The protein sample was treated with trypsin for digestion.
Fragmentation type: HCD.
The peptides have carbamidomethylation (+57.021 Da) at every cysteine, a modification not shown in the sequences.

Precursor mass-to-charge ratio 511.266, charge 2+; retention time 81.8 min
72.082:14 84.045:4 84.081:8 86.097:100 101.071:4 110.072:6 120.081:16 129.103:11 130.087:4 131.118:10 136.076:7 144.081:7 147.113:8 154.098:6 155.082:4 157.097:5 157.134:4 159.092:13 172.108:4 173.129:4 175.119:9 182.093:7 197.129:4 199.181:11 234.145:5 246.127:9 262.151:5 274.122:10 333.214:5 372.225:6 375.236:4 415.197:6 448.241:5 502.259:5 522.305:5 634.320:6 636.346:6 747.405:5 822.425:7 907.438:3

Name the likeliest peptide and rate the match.
1) QAWNFLSR | firm, 98%

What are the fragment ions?
86.097: imm L/I; 120.081: imm F; 159.092: imm W; 175.119: y1; 182.093: b2-H2O; 822.425: y6; 636.346: y5; 502.259: precursor-H2O++; 262.151: y2; 522.305: y4; 84.045: imm Q-NH3; 375.236: y3; 101.071: a1; 172.108: a2
Further peaks fit a co-eluting peptide: ICIWDVSK [z=2] - 147.113: y1; 234.145: y2; 274.122: b2; 333.214: y3; 448.241: y4; 634.320: y5; 747.405: y6; 907.438: y7